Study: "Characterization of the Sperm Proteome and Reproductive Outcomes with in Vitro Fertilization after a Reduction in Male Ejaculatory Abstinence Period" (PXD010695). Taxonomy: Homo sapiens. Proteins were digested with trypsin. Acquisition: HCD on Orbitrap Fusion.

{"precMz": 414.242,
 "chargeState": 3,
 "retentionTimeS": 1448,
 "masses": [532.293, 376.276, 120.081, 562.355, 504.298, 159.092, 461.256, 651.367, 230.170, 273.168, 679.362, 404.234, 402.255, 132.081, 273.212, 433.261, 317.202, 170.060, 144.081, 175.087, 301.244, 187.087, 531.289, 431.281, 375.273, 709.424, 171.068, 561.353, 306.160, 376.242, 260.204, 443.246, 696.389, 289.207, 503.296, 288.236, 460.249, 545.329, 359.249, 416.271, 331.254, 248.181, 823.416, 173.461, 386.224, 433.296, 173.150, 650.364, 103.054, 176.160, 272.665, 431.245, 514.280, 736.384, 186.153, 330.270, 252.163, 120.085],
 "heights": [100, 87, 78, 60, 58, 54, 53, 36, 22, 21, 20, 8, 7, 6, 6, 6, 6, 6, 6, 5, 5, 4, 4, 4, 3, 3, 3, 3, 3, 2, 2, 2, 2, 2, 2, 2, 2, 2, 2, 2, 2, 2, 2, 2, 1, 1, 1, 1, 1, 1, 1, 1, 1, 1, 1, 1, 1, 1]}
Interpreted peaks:
- imm F, 120.081
- imm W, 159.092
- whole tag, 230.170
- y2-NH3++, 273.168
- a1+, 289.207
- b1+, 317.202
- y1-NH3+, 359.249
- a2+, 376.242
- y1+, 376.276
- b2-H2O+, 386.224
- b2+, 404.234
- a3+, 433.261
- b3-H2O+, 443.246
- b3+, 461.256
- a4+, 504.298
- b4-H2O+, 514.280
- b4+, 532.293
- y2-NH3+, 545.329
- y2+, 562.355
- a5+, 651.367
- b5+, 679.362
- y3+, 709.424
Rank 1: (tmt)-SSGAFWK(tmt)
Match probability: 99%
Also possible: none close
Modifications: a TMT 6/10/11-plex tag on the N-terminus and a TMT 6/10/11-plex tag on K7; Share of listed intensity explained: 87%; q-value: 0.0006; Protein match: Zinc-alpha-2-glycoprotein (AZGP1, P25311); Residues: 130-136; Organism: Homo sapiens; Observed mass: 1239.704 Da